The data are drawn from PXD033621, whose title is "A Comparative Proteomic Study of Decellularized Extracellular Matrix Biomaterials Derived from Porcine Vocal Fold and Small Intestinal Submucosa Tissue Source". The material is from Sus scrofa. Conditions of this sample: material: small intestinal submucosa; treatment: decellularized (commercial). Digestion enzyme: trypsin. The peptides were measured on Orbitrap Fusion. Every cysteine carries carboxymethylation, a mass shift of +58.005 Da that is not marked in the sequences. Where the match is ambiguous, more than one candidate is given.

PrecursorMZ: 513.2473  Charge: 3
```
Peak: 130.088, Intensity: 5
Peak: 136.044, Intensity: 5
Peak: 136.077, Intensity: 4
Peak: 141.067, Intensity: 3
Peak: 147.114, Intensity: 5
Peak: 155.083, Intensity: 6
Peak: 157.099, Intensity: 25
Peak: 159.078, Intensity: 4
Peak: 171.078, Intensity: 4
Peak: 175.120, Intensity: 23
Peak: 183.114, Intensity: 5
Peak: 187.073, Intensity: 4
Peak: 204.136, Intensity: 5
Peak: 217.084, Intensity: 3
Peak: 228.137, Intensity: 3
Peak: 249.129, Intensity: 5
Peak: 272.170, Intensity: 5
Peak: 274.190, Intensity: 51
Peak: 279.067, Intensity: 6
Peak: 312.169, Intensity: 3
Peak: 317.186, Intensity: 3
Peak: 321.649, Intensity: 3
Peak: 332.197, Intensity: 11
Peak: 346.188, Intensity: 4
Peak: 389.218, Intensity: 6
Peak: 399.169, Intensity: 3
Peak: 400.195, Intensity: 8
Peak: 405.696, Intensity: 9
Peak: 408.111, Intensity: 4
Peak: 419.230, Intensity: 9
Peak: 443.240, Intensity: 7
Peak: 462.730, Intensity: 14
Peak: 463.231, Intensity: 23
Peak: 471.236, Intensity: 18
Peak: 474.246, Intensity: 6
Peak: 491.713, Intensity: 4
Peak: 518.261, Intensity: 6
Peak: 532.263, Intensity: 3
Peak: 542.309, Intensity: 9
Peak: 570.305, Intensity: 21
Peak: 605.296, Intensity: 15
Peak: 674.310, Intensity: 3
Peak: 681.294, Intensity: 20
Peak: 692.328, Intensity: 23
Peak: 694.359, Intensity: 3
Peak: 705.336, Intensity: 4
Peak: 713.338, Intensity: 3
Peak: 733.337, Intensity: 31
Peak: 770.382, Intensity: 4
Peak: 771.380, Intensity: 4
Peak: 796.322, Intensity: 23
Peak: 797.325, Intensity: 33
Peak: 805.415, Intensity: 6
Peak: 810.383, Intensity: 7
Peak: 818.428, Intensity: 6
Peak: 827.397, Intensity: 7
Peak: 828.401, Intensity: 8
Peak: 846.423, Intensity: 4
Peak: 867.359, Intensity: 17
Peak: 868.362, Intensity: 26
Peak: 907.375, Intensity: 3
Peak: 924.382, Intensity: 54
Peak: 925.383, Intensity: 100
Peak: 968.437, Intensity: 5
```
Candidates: {"RDQAVM[Dioxidation]ISGESGAGK": "good"}
Mods: dioxidation on M6
Explained intensity: 25%
Measured neutral mass: 1536.720 Da
Order taken from the database: R1-Q3, G9-E10, G12-A13
Peak identities:
mz,ion
147.114,y(1)
204.136,y(2)
332.197,y(4)
419.230,y(5)
605.296,y(7)
692.328,y(8)
805.415,y(9)
968.437,y(10)
400.195,b(3)
471.236,b(4)
570.305,b(5)
733.337,b(6)
846.423,b(7)
130.088,y(1)-17
443.240,a(4)
542.309,a(5)
818.428,a(7)